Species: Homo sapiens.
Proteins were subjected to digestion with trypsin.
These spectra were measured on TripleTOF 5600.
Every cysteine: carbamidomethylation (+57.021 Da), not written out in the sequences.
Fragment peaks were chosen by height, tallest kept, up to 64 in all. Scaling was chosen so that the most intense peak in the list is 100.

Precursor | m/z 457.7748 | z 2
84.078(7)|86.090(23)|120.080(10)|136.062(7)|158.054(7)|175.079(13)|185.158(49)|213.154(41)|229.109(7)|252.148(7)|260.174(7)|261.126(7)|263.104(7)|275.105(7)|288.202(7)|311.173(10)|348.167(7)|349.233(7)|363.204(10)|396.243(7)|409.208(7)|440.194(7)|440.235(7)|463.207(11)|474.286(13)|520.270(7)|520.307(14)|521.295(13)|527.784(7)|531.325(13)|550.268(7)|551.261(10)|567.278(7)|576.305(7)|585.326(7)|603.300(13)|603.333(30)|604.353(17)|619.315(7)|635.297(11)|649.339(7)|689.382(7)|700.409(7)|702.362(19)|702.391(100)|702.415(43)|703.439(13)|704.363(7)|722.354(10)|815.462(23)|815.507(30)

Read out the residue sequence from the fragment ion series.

Precursor record: m/z 457.7748 | charge 2+ | neutral mass 913.535 Da.

y ladder, read from the C-terminal end, beginning with water plus a proton (19.018):
y2 288.202: +269.184 = a mass that would fit L/I + R
y3 474.286: +186.084 = W
y4 603.333: +129.047 = E
y5 702.391: +99.058 = V
y6 815.462: +113.071 = L/I
Gap between the last y ion and the whole peptide (MH+): 99.08 = V

From these steps alone: VLVEW{269.184}. Each L may be isoleucine.

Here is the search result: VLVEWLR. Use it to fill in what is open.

- LR: calculated 269.185, observed 269.184
Total: 913.539 Da calculated, 913.535 Da from the precursor.

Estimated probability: 0.99
Fragment matches:
288.202	y2
474.286	y3
585.326	y4-H2O
603.333	y4
702.391	y5
815.462	y6